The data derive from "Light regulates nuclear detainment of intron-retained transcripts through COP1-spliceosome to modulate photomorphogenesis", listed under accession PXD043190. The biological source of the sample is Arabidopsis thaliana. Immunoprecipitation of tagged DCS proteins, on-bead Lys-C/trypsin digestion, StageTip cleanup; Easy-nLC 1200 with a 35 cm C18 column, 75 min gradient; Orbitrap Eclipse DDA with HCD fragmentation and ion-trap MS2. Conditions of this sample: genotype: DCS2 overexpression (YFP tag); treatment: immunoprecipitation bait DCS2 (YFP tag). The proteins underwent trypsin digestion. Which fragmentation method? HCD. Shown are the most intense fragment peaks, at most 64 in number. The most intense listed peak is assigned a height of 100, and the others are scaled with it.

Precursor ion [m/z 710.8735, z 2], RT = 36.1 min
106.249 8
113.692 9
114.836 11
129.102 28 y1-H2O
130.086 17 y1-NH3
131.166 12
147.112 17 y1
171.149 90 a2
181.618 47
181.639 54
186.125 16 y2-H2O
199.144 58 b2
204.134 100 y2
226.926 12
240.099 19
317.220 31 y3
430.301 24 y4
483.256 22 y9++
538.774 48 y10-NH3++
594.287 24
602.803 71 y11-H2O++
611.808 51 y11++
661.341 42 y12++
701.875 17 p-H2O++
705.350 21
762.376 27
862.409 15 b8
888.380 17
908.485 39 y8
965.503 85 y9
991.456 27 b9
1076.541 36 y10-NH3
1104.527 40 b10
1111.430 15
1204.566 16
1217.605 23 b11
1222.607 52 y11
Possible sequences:
#1 VVEQGPHDELLGK [99%]
Chemical formula: C62H101N17O21
Calculated mass: 1419.7358 Da
Mass error: -2.4 ppm
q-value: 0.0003
Order taken from the database: E3-Q4, P6-D8